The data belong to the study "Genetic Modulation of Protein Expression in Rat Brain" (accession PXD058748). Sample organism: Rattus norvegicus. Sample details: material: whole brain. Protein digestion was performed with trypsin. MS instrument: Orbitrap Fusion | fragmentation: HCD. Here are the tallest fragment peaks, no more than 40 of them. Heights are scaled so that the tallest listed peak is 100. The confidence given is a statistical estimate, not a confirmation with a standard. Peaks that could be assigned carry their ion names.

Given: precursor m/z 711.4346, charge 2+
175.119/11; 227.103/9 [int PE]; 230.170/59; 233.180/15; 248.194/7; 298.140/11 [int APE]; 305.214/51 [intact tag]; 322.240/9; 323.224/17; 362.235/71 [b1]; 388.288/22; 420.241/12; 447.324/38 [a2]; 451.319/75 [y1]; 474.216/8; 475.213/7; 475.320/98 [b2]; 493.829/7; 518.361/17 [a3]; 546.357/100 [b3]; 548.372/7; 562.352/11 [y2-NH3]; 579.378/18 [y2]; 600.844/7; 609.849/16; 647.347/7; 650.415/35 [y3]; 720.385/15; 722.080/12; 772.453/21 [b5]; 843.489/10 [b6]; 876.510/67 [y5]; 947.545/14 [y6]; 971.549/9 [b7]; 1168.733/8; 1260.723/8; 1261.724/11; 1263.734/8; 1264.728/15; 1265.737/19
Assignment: (+304.21)-GLAPEAQK(+304.21)
How sure: 0.99
PTMs: a TMTpro tag on the N-terminus and a TMTpro tag on K8
Share of listed intensity explained: 68%
Bonds covered: 6 of 7
From protein: Muscular LMNA-interacting protein (Mlip, A0A096MK47)
Position in protein: 302-309
Taxon: Rattus norvegicus
Neutral mass: 1420.855 Da